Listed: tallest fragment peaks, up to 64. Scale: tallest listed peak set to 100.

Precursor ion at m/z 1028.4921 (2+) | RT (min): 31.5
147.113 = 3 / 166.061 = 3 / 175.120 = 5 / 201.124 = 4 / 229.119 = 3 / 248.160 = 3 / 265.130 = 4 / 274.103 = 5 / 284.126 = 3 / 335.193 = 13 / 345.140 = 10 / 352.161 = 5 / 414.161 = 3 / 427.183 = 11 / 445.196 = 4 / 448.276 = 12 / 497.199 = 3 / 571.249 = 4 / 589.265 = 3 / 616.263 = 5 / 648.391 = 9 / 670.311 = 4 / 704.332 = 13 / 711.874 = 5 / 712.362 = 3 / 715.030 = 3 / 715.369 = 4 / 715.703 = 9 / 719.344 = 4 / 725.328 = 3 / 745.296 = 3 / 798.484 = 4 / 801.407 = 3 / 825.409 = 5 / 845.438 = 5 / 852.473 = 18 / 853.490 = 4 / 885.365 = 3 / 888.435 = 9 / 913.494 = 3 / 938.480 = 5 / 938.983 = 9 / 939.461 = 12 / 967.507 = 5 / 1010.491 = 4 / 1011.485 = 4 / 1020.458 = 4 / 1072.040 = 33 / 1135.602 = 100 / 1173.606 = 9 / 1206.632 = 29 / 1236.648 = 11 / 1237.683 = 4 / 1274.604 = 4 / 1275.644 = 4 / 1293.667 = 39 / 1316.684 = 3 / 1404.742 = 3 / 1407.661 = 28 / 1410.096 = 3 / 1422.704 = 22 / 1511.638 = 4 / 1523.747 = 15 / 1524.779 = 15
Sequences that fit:
1. ASADSTTEGTPADGFTVLSTK (high)
Mods: none
Bond coverage: 13 of 20
Measured neutral mass: 2054.970 Da
Order taken from the database: A1-D4, S5-T6, P11-A12, G14-F15, T16-V17
Assignments:
- y1, 147.113
- int(TV), 201.124
- y2, 248.160
- int(SAD), 274.103
- int(PAD), 284.126
- y3, 335.193
- b4, 345.140
- b5-H2O, 414.161
- y4, 448.276
- int(PADGFT), 589.265
- b7-H2O, 616.263
- y6, 648.391
- b8-H2O, 745.296
- y8, 852.473
- y9, 967.507
- y11, 1135.602
- y12, 1236.648
- y13-H2O, 1275.644
- y13, 1293.667
- y14, 1422.704
- y15, 1523.747

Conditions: Sample species: Homo sapiens. Sample details: run type: fraction series; strain: Hep3B; material: cells; health: hepatocellular carcinoma; method: Q Exactive, data-dependent LC-MS/MS; fraction: fraction 1. For these spectra the fragmentation method was HCD.